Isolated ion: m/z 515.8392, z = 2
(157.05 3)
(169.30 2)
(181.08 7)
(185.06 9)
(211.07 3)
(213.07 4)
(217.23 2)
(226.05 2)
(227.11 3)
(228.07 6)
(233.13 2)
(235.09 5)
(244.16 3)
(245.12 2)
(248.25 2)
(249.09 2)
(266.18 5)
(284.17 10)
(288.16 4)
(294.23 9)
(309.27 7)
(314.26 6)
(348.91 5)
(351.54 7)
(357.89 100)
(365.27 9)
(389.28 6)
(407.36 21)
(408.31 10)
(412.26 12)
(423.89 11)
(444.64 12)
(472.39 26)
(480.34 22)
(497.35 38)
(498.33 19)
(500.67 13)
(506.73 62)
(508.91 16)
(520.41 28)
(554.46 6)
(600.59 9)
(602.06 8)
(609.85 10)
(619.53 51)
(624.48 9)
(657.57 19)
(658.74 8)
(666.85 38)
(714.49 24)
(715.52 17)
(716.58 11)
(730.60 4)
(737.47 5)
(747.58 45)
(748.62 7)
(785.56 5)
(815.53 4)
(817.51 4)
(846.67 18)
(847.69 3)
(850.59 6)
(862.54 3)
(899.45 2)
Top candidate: SPVQVILLR[Label:13C(6)]
Conf.: confident
Calculated monoisotopic mass: 1029.6642 Da
Share of listed intensity explained: 43%
Cleavages seen: 8 of 8
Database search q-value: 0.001
From protein: Transmembrane protein 201 (TMEM201, Q5SNT2)
Measured neutral mass: 1029.664 Da
Order not shown by the fragments: none
Ion assignments:
181.08 → y1
185.06 → b2
266.18 → b3-H2O
284.17 → b3
294.23 → y2
389.28 → y3-H2O
407.36 → y3
412.26 → b4
423.89 → y7 2+
472.39 → y8 2+
506.73 → parent-H2O 2+
520.41 → y4
619.53 → y5
624.48 → b6
730.60 → y6-NH3
737.47 → b7
747.58 → y6
748.62 → y6 isotope
846.67 → y7
847.69 → y7 isotope
850.59 → b8

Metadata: The sample comes from Homo sapiens. Conditions of this sample: strain: Flp-In T-REx 293; material: cells; time: 3 h induction. Proteolysis: trypsin. The mass spectrometer used for acquisition was LTQ Orbitrap Elite. Fragment masses are of low resolution, good to about 0.5 m/z.